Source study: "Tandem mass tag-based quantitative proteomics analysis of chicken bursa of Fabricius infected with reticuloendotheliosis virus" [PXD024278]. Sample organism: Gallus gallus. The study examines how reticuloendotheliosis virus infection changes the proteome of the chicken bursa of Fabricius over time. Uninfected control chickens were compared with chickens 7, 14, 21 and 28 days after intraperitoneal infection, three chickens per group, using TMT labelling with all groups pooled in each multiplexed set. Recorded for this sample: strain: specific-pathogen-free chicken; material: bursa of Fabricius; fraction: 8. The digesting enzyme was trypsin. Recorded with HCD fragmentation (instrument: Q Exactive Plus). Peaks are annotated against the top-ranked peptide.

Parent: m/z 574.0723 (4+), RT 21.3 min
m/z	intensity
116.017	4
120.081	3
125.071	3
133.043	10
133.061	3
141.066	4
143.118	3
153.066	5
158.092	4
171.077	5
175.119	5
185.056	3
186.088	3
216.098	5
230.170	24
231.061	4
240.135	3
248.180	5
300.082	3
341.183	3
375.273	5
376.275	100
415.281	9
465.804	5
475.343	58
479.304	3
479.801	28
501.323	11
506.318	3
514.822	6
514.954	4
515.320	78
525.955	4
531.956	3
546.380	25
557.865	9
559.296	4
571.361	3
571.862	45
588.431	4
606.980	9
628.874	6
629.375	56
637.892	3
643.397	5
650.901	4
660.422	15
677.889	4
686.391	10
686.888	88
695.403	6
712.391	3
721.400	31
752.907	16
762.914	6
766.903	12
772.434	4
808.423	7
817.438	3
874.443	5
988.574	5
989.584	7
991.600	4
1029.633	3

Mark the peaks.
376.275 = y1; 686.888 = b8^2; 515.320 = b5^2; 475.343 = y2; 629.375 = b7^2; 571.862 = b6^2; 479.801 = b4^2; 546.380 = y3; 230.170 = intact tag; 660.422 = y4; 766.903 = b9^2; 133.043 = imm(C(cam)); 415.281 = b3^2; 808.423 = b10-18^2; 874.443 = b11^2; 643.397 = y4-17; 216.098 = internal TN; 231.061 = internal DD; 158.092 = internal NA-28; 677.889 = b8-18^2; 1029.633 = b5; 186.088 = internal NA; 506.318 = b5-18^2

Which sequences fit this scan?
[TMT6plex]-K[TMT6plex]LEEAIDDC[Carbamidomethyl]TNAVK[TMT6plex]
Probability: 99%